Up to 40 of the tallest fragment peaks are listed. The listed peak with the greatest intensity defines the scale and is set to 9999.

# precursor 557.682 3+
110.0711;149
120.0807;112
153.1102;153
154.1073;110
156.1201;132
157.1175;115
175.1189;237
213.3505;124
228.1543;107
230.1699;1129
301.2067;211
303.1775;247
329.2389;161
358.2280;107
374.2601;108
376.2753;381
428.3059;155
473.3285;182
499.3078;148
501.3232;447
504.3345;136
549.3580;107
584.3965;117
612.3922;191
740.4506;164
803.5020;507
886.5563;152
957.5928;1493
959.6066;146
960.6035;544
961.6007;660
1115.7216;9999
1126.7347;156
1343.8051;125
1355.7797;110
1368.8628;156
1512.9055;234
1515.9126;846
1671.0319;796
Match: [TMT6plex]-VVINNK[TMT6plex]LEQR - fairly high, 90%
Modifications: a TMT 6/10/11-plex tag on the N-terminus and a TMT 6/10/11-plex tag on K6 | Molecular formula: C68[13C]8H133N19[15N]2O20 | Neutral mass: 1670.024 Da | Order not shown by the fragments: I3-K6, L7-E8
Assignments:
ion	m/z
y1	175.1189
cleaved tag	230.1699
y2	303.1775
b1	329.2389
b2	428.3059
b9-NH3²⁺	740.4506
b6	1126.7347
b8	1368.8628
prec	1671.0319

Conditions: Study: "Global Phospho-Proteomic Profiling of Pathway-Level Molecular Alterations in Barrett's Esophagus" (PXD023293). Source species: Homo sapiens. Protease for the digest: trypsin. Note that the instrument was Q Exactive HF-X. Fragments with a clear isotope pattern were recalculated as singly charged ions.